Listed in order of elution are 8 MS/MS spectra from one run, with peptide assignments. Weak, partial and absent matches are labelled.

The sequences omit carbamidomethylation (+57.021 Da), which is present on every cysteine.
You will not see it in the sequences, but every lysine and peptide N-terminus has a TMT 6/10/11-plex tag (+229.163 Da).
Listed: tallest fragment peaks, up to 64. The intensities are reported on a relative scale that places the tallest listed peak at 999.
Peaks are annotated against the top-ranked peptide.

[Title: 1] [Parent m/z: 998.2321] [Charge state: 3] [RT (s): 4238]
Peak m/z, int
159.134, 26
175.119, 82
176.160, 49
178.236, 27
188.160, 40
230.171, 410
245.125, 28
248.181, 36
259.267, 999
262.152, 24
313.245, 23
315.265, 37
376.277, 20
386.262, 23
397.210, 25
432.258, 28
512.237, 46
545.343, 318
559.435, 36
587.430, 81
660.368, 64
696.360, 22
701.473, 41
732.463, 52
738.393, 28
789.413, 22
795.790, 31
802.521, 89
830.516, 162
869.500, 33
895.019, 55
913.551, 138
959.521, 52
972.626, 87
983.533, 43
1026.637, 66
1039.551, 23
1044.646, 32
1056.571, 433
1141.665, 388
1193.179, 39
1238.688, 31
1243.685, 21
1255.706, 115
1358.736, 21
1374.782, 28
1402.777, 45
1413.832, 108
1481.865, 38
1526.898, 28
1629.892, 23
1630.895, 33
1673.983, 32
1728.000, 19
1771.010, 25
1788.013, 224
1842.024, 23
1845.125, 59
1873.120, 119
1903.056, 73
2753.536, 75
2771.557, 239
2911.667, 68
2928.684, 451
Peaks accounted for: y_1 +R 175.119, y_2 +S 262.152, y_4 +AV 432.258, y_5 +L 545.343, y_6 +D 660.368, y_7 +E 789.413, y_9 +GL 959.521, y_10 +P 1056.571, y_11 +K 1413.832, y_13 +FI 1673.983, y_14 +N 1788.013, y_15 +N[Deamidated] 1903.056, b_1 +K 587.430, b_2 +N 701.473, b_3 +E 830.516, y_2-NH3 245.125, y_10-NH3 1039.551, y_14-NH3 1771.010, b_4-CH4SO 913.551, b_5-CH4SO 1026.637, b_6-CH4SO 1141.665, b_7-CH4SO 1255.706, b_8-CH4SO 1402.777, b_10-CH4SO 1873.120, a_1 559.435, a_3 802.521, internal PGLE 397.210, internal PGLED 512.237, internal NFIK 732.463, intact tag 230.171
Ranking:
1. KNEM[Oxidation]IN[Deamidated]NFIKPGLEDLAVSR	80%
2. other	20%
Measured neutral mass: 2991.674 Da

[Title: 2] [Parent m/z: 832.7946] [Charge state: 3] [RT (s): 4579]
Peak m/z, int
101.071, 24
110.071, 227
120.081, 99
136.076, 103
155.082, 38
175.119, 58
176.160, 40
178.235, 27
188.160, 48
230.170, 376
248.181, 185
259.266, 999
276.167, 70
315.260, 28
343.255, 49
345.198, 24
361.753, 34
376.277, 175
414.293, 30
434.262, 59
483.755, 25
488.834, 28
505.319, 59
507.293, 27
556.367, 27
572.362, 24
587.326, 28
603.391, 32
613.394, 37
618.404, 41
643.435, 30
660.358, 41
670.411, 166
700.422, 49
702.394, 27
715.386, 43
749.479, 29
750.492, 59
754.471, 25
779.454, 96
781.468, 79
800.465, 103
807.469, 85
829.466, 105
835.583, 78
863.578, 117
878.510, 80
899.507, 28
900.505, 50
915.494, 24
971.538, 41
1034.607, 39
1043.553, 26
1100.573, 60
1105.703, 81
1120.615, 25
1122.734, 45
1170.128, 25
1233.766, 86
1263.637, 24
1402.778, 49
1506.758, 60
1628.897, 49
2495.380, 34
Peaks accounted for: y_1 +K 376.277, y_2 +E 505.319, y_3 +I 618.404, y_4 +Y 781.468, y_7 +PGV 1034.607, b_1 +I 343.255, b_3 +TQ 572.362, b_4 +Q 700.422, b_5 +E 829.466, b_6 +A 900.505, b_7 +A 971.538, a_1 315.260, imm(Q) 101.071, imm(F) 120.081, imm(Y) 136.076, intact tag 230.170
Ranking:
1. ITQQEAATAFGNPGVYIEK picked at isotope +1	98%
Matched intensity: 27% | Organism: Bacillus subtilis | Measured neutral mass: 2495.362 Da (M+1 peak)

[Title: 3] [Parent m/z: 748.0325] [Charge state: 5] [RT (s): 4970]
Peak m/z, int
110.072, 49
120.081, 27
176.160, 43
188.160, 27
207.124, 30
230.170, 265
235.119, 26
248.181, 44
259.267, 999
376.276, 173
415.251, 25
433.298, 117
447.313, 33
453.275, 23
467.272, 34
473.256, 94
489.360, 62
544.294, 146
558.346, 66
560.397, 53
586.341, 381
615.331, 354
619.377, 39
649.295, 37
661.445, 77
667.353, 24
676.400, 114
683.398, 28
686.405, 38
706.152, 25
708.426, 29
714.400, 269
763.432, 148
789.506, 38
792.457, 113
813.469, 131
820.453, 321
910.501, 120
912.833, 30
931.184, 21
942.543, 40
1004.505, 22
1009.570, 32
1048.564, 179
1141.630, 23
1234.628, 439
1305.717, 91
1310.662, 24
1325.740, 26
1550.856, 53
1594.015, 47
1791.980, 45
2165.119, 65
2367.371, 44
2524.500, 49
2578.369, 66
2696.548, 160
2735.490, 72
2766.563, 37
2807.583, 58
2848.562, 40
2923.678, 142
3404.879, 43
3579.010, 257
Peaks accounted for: y_1 +K 376.276, y_2 +I 489.360, y_3 +A 560.397, y_4 +T 661.445, y_5 +Q 789.506, y_18 2696.548, y_20 +VQ 2923.678, b_3 +AGG 415.251, b_4 +E 544.294, b_5 +A 615.331, b_6 +V 714.400, b_7 +V 813.469, b_11 1234.628, b_17 2165.119, b_20 +VKN 2735.490, b_21 +I 2848.562, y_19-NH3 2807.583, a_6 686.405, intact tag 230.170
Ranking:
1. AGGEAVVVQGDVTKEEDVKNIVQTAIK plus a sodium ion in place of a proton (+21.982 Da), site not determined	90%
Organism: Bacillus subtilis | Measured neutral mass: 3735.126 Da

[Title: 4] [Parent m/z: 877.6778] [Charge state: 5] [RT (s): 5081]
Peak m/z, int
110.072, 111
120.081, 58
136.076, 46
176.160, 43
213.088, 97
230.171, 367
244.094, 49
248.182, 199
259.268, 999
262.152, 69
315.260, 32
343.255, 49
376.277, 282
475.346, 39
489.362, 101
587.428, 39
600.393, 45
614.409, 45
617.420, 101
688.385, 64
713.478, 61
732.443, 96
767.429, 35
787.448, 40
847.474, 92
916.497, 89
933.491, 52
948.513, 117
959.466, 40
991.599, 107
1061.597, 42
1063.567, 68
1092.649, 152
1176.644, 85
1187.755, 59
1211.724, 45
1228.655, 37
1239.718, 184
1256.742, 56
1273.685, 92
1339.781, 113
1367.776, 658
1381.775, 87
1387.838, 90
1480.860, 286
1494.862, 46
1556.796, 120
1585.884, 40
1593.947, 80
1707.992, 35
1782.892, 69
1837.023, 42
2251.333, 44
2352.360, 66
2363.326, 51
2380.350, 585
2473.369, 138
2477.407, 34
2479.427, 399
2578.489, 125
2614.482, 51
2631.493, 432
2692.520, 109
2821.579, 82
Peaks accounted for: y_1 +K 376.277, y_2 +L 489.362, y_3 +Q 617.420, y_4 +D 732.443, y_5 +D 847.474, y_6 +T 948.513, y_7 +L 1061.597, y_8 +D 1176.644, y_9 +P 1273.685, b_1 +K 587.428, b_4 +QFE 991.599, b_5 +T 1092.649, b_6 +F 1239.718, b_7 +Q 1367.776, b_8 +I 1480.860, b_9 +L 1593.947, b_10 +N 1707.992, b_11 +E 1837.023, b_13 +KG 2251.333, b_14 +E 2380.350, b_15 +V 2479.427, b_16 +V 2578.489, b_17 +N 2692.520, b_18 +E 2821.579, y_3-NH3 600.393, b_14-NH3 2363.326, a_6 1211.724, a_7 1339.781, a_14 2352.360, internal PD 213.088, internal NE 244.094, imm(F) 120.081, intact tag 230.171
Ranking:
1. KQFETFQILNEKGEVVNEAAM[Oxidation]PDLTDDQLK picked at isotope +1	98%
Matched intensity: 59% | Organism: Bacillus subtilis | Measured neutral mass: 4383.353 Da (M+1 peak)

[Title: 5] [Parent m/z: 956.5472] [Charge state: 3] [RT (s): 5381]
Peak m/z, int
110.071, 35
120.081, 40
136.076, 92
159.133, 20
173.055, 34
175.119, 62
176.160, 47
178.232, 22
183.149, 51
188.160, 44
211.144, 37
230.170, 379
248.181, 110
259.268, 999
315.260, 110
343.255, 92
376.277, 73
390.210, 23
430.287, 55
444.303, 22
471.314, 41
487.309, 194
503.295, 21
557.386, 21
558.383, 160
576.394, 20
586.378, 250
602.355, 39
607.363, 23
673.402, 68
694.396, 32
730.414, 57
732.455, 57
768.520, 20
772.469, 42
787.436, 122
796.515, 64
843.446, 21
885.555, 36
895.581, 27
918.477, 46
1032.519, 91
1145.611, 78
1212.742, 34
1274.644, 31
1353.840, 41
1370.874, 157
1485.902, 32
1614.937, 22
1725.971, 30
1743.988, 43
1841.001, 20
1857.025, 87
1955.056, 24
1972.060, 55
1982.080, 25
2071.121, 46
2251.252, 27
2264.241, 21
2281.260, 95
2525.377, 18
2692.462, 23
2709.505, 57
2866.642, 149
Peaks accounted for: y_1 +R 175.119, y_3 +TN 390.210, y_4 +I 503.295, y_6 +GI 673.402, y_7 +V 772.469, y_8 +L 885.555, y_10 +QK 1370.874, y_11 +D 1485.902, y_12 +E 1614.937, y_13 +E 1743.988, y_15 +NN 1972.060, y_16 +V 2071.121, y_18 +PI 2281.260, b_1 +I 343.255, b_2 +S 430.287, b_3 +G 487.309, b_4 +V 586.378, b_6 +PI 796.515, b_7 +V 895.581, b_14 1982.080, y_10-NH3 1353.840, y_13-H2O 1725.971, y_14-NH3 1841.001, y_15-NH3 1955.056, y_18-NH3 2264.241, a_1 315.260, a_4 558.383, a_6 768.520, precursor 2866.642, intact tag 230.170
Ranking:
1. ISGVPIVNNEEDQKLVGIITNR picked at isotope +1	85%
2. other	15%
Matched intensity: 48% | Organism: Bacillus subtilis | Measured neutral mass: 2866.620 Da (M+1 peak)

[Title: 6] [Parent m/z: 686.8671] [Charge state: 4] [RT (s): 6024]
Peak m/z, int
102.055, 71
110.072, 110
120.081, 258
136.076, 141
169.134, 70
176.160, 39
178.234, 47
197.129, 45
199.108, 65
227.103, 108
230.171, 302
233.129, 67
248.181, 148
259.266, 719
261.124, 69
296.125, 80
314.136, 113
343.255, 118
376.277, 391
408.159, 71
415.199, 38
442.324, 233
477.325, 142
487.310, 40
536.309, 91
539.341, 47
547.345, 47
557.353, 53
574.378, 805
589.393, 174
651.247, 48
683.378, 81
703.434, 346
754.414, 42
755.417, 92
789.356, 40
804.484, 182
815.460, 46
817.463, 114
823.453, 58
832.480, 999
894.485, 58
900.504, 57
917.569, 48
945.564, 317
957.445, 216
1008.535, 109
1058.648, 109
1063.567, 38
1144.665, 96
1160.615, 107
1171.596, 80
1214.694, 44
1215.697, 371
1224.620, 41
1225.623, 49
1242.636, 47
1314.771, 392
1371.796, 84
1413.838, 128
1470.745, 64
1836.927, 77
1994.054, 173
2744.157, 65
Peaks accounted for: y_1 +K 376.277, y_2 +T 477.325, y_3 +P 574.378, y_5 +NE 817.463, y_8 +PYM[Oxidation] 1224.620, b_1 +L 343.255, b_2 +V 442.324, b_3 +F 589.393, b_4 +N 703.434, b_5 +E 832.480, b_6 +I 945.564, b_7 +L 1058.648, y_3-NH3 557.353, y_6-CH4SO 900.504, y_7-CH4SO 1063.567, y_8-CH4SO 1160.615, b_5-NH3 815.460, a_5 804.484, a_6 917.569, internal PT 199.108, internal PE 227.103, internal PY-CO 233.129, internal PY 261.124, internal PES-H2O 296.125, internal PES 314.136, internal PYM[Oxidation] 408.159, internal PYM[Oxidation]NE 651.247, imm(E) 102.055, imm(F) 120.081, imm(Y) 136.076, intact tag 230.171, y_8 13C 1225.623
Ranking:
1. LVFNEILPESFPYM[Oxidation]NEPTK picked at isotope +2	98%
Matched intensity: 61% | Organism: Bacillus subtilis | Measured neutral mass: 2743.439 Da (M+2 peak)

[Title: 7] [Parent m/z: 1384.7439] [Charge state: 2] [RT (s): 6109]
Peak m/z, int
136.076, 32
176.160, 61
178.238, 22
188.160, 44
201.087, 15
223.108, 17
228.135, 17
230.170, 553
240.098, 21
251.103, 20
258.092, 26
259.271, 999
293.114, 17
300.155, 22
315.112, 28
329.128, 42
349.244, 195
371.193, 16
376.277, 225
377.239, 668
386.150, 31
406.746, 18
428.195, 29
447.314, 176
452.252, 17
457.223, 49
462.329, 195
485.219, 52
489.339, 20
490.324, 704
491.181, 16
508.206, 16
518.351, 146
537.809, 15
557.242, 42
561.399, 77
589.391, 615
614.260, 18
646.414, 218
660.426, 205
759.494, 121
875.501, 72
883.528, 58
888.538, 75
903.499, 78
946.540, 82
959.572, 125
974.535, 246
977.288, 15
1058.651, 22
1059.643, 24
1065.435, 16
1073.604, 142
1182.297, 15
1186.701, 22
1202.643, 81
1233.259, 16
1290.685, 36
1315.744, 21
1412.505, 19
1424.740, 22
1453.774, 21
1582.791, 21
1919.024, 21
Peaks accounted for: y_1 +K 376.277, y_2 +A 447.314, y_3 +A 518.351, y_5 +AA 660.426, y_6 +V 759.494, y_7 +E 888.538, y_8 +A 959.572, y_9 +V 1058.651, y_10 +Q 1186.701, y_11 +E 1315.744, b_1 +F 377.239, b_2 +I 490.324, b_3 +V 589.391, b_4 +G 646.414, b_6 +PC 903.499, b_7 +A 974.535, b_8 +V 1073.604, b_9 +E 1202.643, a_1 349.244, a_2 462.329, a_3 561.399, a_6 875.501, a_7 946.540, internal AE 201.087, internal SY-CO 223.108, internal QV 228.135, internal SY 251.103, internal PC 258.092, internal YE 293.114, internal AVE 300.155, internal GPC 315.112, internal PCA 329.128, internal AEVA 371.193, internal GPCA 386.150, internal PCAV 428.195, internal SYEQ 508.206, internal PCAVE 557.242, imm(Y) 136.076, intact tag 230.170
Ranking:
1. FIVGPCAVESYEQVAEVAAAAK picked at isotope +1	99%
Matched intensity: 77% | Organism: Bacillus subtilis | Measured neutral mass: 2767.473 Da (M+1 peak)

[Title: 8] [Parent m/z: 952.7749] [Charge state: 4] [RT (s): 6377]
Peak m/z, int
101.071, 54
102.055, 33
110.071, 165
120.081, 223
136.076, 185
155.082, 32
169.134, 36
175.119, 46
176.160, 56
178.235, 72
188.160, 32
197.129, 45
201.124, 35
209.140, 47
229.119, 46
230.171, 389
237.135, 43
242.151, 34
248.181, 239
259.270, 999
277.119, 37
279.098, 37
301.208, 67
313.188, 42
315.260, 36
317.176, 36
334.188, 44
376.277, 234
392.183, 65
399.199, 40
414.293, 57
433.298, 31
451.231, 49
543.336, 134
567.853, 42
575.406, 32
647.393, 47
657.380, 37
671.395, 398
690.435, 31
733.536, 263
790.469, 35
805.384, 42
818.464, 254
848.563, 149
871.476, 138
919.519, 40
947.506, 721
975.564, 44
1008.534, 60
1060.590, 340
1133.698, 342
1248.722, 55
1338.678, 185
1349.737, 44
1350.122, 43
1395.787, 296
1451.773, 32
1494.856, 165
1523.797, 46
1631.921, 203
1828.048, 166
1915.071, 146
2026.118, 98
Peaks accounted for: y_1 +K 376.277, y_2 +K 733.536, y_3 +D 848.563, y_6 +GLD 1133.698, y_7 +N[Deamidated] 1248.722, y_8 +F 1395.787, y_9 +V 1494.856, y_10 +H 1631.921, y_12 +PV 1828.048, y_13 +S 1915.071, b_1 +A 301.208, b_2 +L 414.293, b_3 +E 543.336, b_4 +Q 671.395, b_5 +F 818.464, b_6 +E 947.506, b_7 +L 1060.590, b_9 +YD 1338.678, b_10 +L 1451.773, y_14-NH3 2026.118, a_5 790.469, internal PV-CO 169.134, internal PV 197.129, internal DL-CO 201.124, internal VH-CO 209.140, internal DL 229.119, internal VH 237.135, internal QI 242.151, internal FE 277.119, internal YD 279.098, internal LAQ 313.188, internal PVH 334.188, internal LYD 392.183, imm(Q) 101.071, imm(E) 102.055, imm(H) 110.071, imm(F) 120.081, imm(Y) 136.076, intact tag 230.171
Ranking:
1. ALEQFELYDLAQIQSPVHVFN[Deamidated]GLDDKK picked at isotope +2	90%
Matched intensity: 72% | Organism: Bacillus subtilis | Measured neutral mass: 3807.070 Da (M+2 peak)

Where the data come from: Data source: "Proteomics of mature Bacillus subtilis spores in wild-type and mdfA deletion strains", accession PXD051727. The sample under study is from Bacillus subtilis PY79. Sample details: strain: PY79; material: mature spores; extract: high pH reversed-phase peptide fraction; fraction: 5. Proteolysis was carried out with trypsin. Recorded on Orbitrap Fusion.